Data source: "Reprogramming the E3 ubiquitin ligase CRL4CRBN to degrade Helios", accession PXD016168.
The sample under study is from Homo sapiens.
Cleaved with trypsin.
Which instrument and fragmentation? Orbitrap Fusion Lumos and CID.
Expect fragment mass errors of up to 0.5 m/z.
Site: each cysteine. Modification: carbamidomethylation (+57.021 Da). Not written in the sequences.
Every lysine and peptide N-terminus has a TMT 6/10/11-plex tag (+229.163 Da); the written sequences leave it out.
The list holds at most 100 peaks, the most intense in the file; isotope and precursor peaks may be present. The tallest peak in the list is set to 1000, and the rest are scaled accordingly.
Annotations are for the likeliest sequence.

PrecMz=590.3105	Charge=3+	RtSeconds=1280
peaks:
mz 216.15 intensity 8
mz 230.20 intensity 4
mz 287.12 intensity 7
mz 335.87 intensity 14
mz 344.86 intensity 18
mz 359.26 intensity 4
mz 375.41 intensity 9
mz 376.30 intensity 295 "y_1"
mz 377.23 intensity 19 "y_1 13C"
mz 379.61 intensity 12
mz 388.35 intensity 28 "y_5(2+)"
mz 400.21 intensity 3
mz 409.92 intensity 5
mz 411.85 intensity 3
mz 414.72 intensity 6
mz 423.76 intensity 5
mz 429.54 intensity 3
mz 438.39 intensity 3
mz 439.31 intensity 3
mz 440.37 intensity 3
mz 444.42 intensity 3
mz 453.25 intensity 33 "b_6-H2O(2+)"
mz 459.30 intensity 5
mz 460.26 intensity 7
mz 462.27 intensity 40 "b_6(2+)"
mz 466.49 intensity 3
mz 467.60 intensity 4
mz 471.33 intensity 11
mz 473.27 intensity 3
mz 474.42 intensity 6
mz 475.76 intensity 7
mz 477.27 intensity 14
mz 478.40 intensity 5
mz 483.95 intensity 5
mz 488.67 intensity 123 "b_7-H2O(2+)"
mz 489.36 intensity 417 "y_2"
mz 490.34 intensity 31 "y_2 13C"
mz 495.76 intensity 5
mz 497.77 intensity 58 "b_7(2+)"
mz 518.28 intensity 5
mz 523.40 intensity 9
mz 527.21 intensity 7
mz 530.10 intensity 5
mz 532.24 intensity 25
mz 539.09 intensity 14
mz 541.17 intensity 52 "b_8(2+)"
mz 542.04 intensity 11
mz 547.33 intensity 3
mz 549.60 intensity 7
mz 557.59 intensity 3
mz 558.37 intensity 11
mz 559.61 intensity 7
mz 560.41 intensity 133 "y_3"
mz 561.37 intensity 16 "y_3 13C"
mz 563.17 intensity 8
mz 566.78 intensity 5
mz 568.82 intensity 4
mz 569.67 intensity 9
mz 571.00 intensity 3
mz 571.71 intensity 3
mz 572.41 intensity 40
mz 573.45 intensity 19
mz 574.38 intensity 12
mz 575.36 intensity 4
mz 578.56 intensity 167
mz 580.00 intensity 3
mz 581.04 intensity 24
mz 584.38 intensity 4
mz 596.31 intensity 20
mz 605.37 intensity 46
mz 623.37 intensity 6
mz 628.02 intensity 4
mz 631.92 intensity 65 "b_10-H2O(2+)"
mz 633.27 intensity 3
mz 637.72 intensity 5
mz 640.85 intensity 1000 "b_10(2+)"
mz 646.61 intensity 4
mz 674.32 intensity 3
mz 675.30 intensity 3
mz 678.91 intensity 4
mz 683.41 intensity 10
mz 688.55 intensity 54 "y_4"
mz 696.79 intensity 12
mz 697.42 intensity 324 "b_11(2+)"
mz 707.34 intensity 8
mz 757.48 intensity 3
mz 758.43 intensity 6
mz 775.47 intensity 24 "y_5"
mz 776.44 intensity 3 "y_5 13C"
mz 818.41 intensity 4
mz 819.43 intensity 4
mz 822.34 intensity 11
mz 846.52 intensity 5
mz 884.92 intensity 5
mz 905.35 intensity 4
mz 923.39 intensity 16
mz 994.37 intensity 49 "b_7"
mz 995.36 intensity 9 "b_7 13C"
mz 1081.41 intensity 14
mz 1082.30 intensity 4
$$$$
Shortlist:
- ENSM[Oxidation]DTASQAIK [firm]
Modified residues: oxidation on M4
Calculated monoisotopic mass: 1767.9079 Da
Mass error: +1.0 ppm
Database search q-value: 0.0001
Protein's organism: Homo sapiens
Order not shown by the fragments: E1-T6